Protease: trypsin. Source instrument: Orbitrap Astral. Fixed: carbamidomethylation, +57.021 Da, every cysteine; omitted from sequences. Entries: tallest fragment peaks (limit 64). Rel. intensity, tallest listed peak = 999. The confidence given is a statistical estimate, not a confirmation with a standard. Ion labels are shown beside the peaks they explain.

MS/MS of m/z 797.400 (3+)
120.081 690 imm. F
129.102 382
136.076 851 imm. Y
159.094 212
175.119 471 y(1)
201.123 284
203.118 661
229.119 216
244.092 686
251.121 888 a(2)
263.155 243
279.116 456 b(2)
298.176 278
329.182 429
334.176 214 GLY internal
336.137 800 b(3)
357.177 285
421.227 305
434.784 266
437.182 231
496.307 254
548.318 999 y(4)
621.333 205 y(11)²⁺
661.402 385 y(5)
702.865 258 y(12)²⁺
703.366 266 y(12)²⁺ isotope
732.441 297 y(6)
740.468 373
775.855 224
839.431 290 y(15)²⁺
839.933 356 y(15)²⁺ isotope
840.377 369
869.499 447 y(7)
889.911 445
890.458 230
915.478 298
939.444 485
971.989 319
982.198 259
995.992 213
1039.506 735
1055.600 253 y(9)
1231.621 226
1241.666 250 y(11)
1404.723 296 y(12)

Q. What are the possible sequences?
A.
#1 FMGLYTSSVYGESVHAIPYIR - 99%